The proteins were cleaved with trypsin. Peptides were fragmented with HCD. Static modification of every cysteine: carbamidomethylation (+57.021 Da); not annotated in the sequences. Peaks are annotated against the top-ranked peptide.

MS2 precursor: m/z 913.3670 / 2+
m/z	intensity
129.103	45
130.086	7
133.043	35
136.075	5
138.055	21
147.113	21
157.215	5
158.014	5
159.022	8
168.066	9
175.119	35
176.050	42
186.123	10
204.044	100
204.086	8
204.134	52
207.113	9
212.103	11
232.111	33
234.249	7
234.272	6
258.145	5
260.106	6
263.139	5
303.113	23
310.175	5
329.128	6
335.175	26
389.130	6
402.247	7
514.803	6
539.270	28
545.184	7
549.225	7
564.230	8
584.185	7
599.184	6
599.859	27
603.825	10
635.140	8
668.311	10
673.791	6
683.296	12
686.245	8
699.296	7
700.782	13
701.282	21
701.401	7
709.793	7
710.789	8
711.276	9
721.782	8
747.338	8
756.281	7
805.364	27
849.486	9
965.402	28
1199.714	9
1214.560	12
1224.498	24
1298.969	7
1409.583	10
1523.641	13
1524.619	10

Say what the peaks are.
[(147.113, "y(1)"), (204.134, "y(2)"), (335.175, "y(3)"), (539.270, "y(5)"), (668.311, "y(6)"), (805.364, "y(7)"), (965.402, "y(8)"), (1224.498, "y(10)"), (1409.583, "y(12)"), (1523.641, "y(13)"), (204.044, "b(1)"), (303.113, "b(2)"), (129.103, "y(1)-H2O"), (130.086, "y(1)-NH3"), (186.123, "y(2)-H2O"), (176.050, "a(1)"), (232.111, "int. CV-CO"), (260.106, "int. CV"), (133.043, "immonium C(cam)")]

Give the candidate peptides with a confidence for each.
(carb)-CVNGQCVCHEGFMGK - 99%

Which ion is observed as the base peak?
mz=204.044; ion=b(1); description=the first residue (C), charge 1+

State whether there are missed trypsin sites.
No missed sites.

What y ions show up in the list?
y1, y2, y3, y5, y6, y7, y8, y10, y12 and y13.